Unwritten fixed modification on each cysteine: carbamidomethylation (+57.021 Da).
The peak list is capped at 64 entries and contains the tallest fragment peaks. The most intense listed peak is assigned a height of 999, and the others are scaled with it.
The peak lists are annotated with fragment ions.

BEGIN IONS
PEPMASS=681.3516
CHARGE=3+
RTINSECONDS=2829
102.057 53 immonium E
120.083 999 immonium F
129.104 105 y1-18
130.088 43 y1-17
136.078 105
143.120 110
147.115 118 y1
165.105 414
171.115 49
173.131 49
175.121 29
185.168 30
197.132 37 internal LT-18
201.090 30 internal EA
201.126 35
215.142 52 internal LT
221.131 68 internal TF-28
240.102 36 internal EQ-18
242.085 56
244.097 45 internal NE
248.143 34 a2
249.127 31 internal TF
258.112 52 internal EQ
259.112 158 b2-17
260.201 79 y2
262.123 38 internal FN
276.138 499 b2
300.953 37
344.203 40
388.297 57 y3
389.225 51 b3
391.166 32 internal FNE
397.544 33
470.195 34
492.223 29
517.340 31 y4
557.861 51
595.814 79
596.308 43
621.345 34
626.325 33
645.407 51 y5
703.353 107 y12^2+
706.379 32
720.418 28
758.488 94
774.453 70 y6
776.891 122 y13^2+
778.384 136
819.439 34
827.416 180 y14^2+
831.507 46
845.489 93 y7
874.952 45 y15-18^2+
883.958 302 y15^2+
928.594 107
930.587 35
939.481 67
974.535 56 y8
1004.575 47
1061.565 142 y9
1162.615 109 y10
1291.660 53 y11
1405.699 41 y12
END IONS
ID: FQLTFNETSEAEQEKLK
Conf.: 99%
Modifications: none | Calculated monoisotopic mass: 2041.0004 Da | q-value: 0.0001 | Precursor neutral mass: 2041.033 Da | Order not fixed by the main ion series: F1-Q2

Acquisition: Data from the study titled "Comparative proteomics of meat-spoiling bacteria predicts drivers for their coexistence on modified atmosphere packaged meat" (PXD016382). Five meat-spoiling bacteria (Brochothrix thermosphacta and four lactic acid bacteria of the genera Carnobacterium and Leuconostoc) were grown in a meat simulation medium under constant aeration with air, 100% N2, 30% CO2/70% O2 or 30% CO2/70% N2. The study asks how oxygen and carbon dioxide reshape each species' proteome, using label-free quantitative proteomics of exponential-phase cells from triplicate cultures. The sample: material: bacterial cells; medium: meat simulation medium; time: exponential growth phase. The proteins were cleaved with trypsin. Spectra were acquired by HCD fragmentation; the instrument was Q Exactive HF-X.